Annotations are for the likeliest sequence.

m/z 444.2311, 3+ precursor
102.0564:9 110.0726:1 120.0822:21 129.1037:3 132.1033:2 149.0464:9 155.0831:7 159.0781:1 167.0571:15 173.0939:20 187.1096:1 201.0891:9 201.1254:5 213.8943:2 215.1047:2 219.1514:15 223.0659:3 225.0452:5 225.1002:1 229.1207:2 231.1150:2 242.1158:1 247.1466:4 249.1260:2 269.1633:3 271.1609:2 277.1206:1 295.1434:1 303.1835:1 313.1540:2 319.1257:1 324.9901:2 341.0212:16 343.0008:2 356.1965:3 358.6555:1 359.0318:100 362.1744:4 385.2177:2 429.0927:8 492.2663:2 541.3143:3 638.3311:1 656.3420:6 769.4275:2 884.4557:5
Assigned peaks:
mz,ion
102.0564,immonium E
110.0726,immonium H
120.0822,immonium F
132.1033,y1
173.0939,a2
201.0891,b2
269.1633,y2
271.1609,y5^2+
356.1965,y3
362.1744,internal FVD
385.2177,y7^2+
492.2663,y9^2+
541.3143,y5
638.3311,y6-H2O
656.3420,y6
769.4275,y7
884.4557,y8
Suggested sequence: AEFVDIDGKSHL
Confidence: 99%
Calculated mass: 1329.6565 Da
Cleavages seen: 9 of 11
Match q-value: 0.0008
Protein: Leucine-rich repeat LGI family member 2 (LGI2, Q8N0V4)
Location: 376-387
Organism: Homo sapiens
Neutral mass: 1329.671 Da
Order not shown by the fragments: A1-E2, G8-K9

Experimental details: Species: Homo sapiens. No protease was added before measurement. Recorded with HCD fragmentation (instrument: Q Exactive HF).